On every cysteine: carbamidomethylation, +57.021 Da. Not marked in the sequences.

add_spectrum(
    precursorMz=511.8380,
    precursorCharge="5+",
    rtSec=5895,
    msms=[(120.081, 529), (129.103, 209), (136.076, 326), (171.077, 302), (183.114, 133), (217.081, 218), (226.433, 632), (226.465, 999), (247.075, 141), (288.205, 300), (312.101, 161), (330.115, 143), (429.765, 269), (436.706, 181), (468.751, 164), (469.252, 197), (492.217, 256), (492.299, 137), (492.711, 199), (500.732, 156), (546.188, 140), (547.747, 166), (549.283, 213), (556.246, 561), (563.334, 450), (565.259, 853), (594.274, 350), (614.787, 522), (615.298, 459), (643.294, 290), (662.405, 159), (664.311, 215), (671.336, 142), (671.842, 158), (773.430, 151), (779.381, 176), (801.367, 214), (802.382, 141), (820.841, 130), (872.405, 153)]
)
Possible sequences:
1) ESMDTINHASQLVEQAHDMRDK - 0.90
Chemical formula: C103H167N33O39S2
Intensity explained: 38%
Bond coverage: 9 of 21
From protein: Laminin subunit alpha-4 (LAMA4, Q16363)
Residues: 373-394
Protein's organism: Homo sapiens
Order not shown by the fragments: E1-S2, M3-Q11, M19-K22
Marked peaks:
129.103,y1-H2O
217.081,b2
330.115,b3-H2O
436.706,y7^2
492.217,y8-NH3^2
500.732,y8^2
546.188,b5-H2O
549.283,y4
556.246,y9-H2O^2
565.259,y9^2
614.787,y10^2
664.311,y5
671.336,y11^2
671.842,y11^2 M+1
801.367,y6
872.405,y7

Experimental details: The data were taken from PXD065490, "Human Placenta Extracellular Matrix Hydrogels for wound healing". Species: Homo sapiens. Recorded for this sample: material: decellularized placental extracellular matrix. Proteins were cut into peptides with trypsin. Acquisition was done on Orbitrap Exploris 480.